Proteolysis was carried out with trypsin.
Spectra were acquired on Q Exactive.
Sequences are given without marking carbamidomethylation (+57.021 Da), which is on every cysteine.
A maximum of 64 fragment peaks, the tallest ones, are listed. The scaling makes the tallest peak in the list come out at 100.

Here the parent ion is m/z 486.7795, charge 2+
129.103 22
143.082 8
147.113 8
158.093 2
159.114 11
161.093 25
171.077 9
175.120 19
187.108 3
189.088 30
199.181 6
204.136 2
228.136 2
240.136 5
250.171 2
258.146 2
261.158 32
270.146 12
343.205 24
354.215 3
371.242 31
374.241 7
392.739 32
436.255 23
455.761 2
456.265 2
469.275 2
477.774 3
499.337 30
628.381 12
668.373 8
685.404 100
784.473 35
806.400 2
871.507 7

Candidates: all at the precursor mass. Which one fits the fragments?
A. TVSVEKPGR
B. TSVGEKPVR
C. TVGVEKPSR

The answer is TSVGEKPVR, option B. Matches among the b and y ions: 5 for A, 12 for B and 4 for C.

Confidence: almost certain, 99%
Annotated peaks:
y(1)-17: 158.093
internal-SV-28: 159.114
a(2): 161.093
b(2)-18: 171.077
y(1): 175.120
internal-SV: 187.108
b(2): 189.088
internal-EK-18: 240.136
y(4)(2+): 250.171
internal-EK: 258.146
b(3)-18: 270.146
y(6)(2+): 343.205
y(3)-17: 354.215
y(3): 371.242
y(7)(2+): 392.739
y(8)(2+): 436.255
p-18(2+): 477.774
y(4): 499.337
y(5): 628.381
y(6)-17: 668.373
y(6): 685.404
y(7): 784.473
y(8): 871.507